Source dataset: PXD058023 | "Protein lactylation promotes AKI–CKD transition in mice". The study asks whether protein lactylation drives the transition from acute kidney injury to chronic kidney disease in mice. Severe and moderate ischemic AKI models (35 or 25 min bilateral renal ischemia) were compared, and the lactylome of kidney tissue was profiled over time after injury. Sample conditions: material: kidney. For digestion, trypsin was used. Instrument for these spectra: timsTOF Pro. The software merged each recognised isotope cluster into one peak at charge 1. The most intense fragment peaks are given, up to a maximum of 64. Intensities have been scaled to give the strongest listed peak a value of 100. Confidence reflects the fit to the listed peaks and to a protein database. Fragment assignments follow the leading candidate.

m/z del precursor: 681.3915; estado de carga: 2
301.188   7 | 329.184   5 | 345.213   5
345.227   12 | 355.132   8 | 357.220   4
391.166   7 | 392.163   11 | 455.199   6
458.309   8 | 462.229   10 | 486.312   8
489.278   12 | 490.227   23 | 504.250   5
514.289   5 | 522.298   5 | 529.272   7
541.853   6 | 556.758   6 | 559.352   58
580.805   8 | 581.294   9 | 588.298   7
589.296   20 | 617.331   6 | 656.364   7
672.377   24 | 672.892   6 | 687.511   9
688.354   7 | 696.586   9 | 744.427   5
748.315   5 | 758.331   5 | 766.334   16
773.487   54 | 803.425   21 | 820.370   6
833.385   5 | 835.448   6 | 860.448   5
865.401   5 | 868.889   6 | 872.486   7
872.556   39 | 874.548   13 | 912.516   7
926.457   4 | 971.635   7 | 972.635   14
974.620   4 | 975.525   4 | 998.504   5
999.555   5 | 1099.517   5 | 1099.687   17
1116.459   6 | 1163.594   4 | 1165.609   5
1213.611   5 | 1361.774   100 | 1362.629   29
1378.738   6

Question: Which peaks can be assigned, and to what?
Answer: 345.227 [y3 +GLR], 458.309 [y4 +I], 559.352 [y5 +T], 773.487 [y6 +K(+86.04)], 872.556 [y7 +V], 971.635 [y8 +V], 486.312 [y8(2+)], 1099.687 [y9 +Q], 391.166 [b3 +FDQ], 490.227 [b4 +V], 589.296 [b5 +V], 803.425 [b6 +K(+86.04)], 999.555 [b8-H2O], 529.272 [b9-NH3(2+)], 672.377 [parent-H2O(2+)], 672.892 [parent-NH3(2+)], 1361.774 [parent]

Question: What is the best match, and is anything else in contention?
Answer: FDQVVK(+86.04)TIGLR [very likely]

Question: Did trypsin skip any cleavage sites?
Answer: Count: 0.

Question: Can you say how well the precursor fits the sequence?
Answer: From the calculated m/z, 681.3930, an error of -2.2 ppm follows.

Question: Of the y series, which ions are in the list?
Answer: y3, y4, y5, y6, y7, y8 and y9.

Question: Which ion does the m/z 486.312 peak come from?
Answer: m/z 486.312: y8(2+), the last 8 residues (VVKTIGLR), charge 2+.